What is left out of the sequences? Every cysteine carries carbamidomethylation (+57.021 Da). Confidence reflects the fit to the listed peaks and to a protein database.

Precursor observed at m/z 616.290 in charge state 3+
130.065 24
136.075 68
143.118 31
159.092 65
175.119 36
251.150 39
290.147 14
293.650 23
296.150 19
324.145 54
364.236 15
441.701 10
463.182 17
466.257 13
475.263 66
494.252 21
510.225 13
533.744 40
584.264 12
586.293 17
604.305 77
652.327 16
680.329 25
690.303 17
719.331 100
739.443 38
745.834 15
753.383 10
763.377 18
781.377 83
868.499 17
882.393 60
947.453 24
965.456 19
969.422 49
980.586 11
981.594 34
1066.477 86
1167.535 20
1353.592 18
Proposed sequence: GIWHWTPSYDEGKDR - 0.99
Mods: none
Monoisotopic mass: 1845.8434 Da
Bond coverage: 11 of 14
Protein match: BTB domain-containing protein (SMACR_07310, A0A8S8ZHR1)
Position in protein: 669-683
Protein's organism: Sordaria macrospora
Observed mass: 1845.848 Da
Stretches of unproven order: G1-W3, G12-K13
Annotation: 175.119 -> y1, 290.147 -> y2, 475.263 -> y4, 604.305 -> y5, 719.331 -> y6, 882.393 -> y7, 441.701 -> y7++, 969.422 -> y8, 1066.477 -> y9, 533.744 -> y9++, 1167.535 -> y10, 584.264 -> y10++, 1353.592 -> y11, 745.834 -> y12++, 494.252 -> b4, 680.329 -> b5, 781.377 -> b6, 965.456 -> b8, 586.293 -> y5-H2O, 293.650 -> y5-H2O++, 763.377 -> b6-H2O, 947.453 -> b8-H2O, 143.118 -> a2, 466.257 -> a4, 753.383 -> a6, 296.150 -> internal WH-CO, 324.145 -> internal WH, 463.182 -> internal PSYD, 510.225 -> internal WHW, 136.075 -> imm. Y, 159.092 -> imm. W

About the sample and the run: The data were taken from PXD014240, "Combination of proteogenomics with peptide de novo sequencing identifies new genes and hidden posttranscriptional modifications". This sample is of Sordaria macrospora origin. Recorded for this sample: strain: R19027 (wild type); genotype: wild type; genome: PRJNA391581; material: mycelium; time: 7 days; medium: BMM liquid medium; method: trypsin digestion, pH 8. Proteolytic enzyme: trypsin.